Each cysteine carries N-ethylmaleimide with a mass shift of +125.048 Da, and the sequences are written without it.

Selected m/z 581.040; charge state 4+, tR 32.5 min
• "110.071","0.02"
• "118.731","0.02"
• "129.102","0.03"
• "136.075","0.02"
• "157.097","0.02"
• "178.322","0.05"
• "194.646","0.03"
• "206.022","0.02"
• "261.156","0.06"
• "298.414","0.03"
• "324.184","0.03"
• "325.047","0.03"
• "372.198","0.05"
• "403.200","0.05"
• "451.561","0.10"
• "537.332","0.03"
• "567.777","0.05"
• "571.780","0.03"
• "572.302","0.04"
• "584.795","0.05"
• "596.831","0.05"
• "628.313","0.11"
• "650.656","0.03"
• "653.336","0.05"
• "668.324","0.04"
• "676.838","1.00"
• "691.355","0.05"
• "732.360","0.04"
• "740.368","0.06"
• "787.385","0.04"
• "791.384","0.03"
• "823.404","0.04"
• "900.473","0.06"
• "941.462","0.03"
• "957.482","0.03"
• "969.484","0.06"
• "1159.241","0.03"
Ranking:
- SRQPPSSTQPSSSFRPGSFQR (high)
Monoisotopic mass: 2320.1309 Da | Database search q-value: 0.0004 | Order taken from the database: S1-Q3, P4-S6, T8-Q9, S12-R15, P16-R21
Fragment annotation: b3 372.198; y12+++ 451.561; y10++ 584.795; y11++ 628.313; y18+++ 650.656; b6 653.336; y12-NH3++ 668.324; y12++ 676.838; y6 691.355; y13-NH3++ 732.360; b7 740.368; y14++ 791.384; b8-H2O 823.404; b9 969.484

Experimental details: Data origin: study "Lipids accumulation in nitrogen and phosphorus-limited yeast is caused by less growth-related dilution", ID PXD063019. The study covers Yarrowia lipolytica and Rhodotorula toruloides. Experimental condition: strain: IFO0880; material: cells; method: label-free data-dependent acquisition, Orbitrap Fusion Lumos. Proteins were digested with trypsin. Which fragmentation method? HCD.